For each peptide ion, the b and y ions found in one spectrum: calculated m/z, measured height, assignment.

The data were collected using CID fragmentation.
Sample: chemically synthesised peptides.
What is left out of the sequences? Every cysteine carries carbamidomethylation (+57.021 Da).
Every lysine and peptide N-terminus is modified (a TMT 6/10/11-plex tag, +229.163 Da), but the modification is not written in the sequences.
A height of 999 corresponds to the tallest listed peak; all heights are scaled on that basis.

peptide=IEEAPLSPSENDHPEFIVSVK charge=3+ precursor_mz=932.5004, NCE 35
343.254 60 b1+
376.276 210 y1+
472.297 100 b2+
475.344 100 y2+
562.376 290 y3+
574.350 70 y8++
601.339 260 b3+
642.879 110 y9++
661.445 310 y4+
672.377 350 b4+
700.393 30 y10++
757.414 80 y11++
769.429 40 b5+
774.529 160 y5+
821.936 30 y12++
824.904 450 b13++
865.452 50 y13++
873.431 60 b14++
882.513 200 b6+
913.978 300 y14++
921.597 130 y6+
937.952 60 b15++
957.494 80 y15++
969.545 400 b7+
1011.486 230 b16++
1014.036 30 y16++
1050.640 110 y7+
1062.562 220 y17++
1066.598 10 b8+
1068.028 240 b17++
1098.081 140 y18++
1117.562 190 b18++
1147.692 999 y8+
1153.630 80 b9+
1161.079 20 b19++
1162.602 60 y19++
1210.613 30 b20++
1227.124 110 y20++
1282.673 80 b10+
1284.751 70 y9+
1396.716 50 b11+
1399.778 20 y10+
1511.743 220 b12+
1513.821 60 y11+
1648.802 60 b13+
1826.949 10 y14+

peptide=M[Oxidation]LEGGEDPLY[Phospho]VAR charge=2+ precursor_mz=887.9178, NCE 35
345.224 20 y3+
377.206 30 b1+
490.290 20 b2+
588.254 20 y4+
619.332 70 b3+
676.354 20 b4+
701.338 10 y5+
733.375 10 b5+
798.391 999 y6+
862.418 60 b6+
913.418 539 y7+
977.445 519 b7+
1099.482 30 y9+
1156.503 140 y10+
1187.582 20 b9+
1398.630 30 y12+
1430.611 20 b10+
1600.717 20 b12+

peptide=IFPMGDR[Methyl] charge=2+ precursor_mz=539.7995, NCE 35
189.135 360 y1+
246.615 90 y4++
295.142 10 y5++
343.254 380 b1+
361.183 20 y3+
490.323 400 b2+
492.223 20 y4+
587.375 10 b3+
589.276 320 y5+
718.416 160 b4+
736.345 559 y6+
775.437 80 b5+
890.464 999 b6+